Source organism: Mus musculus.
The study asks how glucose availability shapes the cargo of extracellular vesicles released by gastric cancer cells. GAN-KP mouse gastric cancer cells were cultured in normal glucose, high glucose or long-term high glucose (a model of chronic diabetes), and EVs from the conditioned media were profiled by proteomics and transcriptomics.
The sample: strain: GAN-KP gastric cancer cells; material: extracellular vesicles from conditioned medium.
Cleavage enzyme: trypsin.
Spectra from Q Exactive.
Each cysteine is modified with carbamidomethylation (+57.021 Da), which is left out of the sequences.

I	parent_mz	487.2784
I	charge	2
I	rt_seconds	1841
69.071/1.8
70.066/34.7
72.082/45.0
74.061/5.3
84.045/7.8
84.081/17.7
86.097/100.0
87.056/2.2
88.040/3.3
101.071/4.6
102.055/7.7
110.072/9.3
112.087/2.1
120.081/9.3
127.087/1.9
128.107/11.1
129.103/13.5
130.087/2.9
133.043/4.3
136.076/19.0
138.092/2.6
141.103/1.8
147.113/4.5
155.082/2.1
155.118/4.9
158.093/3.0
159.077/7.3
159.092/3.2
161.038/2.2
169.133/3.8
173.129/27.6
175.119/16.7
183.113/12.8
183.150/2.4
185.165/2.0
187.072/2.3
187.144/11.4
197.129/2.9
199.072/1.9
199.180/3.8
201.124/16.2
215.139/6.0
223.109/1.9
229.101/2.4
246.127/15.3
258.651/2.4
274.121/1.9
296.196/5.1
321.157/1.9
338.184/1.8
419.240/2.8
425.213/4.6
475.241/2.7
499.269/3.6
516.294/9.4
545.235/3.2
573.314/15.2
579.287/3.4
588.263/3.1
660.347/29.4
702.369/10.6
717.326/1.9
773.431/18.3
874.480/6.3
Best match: VTLSGPPFR, probability 0.99
Modified residues: none
Elemental formula: C45H72N12O12
Matched intensity: 66%
Backbone bonds with an ion: 7 of 8
From protein: Ferric-chelate reductase 1 (FRRS1, Q8K385)
Position in protein: 66-74
Protein's organism: Mus musculus
Peaks accounted for: L/I immonium = 86.097; V immonium = 72.082; P immonium = 70.066; y6 = 660.347; a2 = 173.129; y7 = 773.431; y1 = 175.119; b2 = 201.124; y5 = 573.314; b2-H2O = 183.113; int TL-CO = 187.144; y4 = 516.294; F immonium = 120.081; y8 = 874.480; int TL = 215.139; T immonium = 74.061; b3-H2O = 296.196; y4-NH3 = 499.269; y1-NH3 = 158.093; int TL-H2O = 197.129; y3 = 419.240; y4++ = 258.651; int GP = 155.082; R-NH3 immonium = 112.087; int GP-CO = 127.087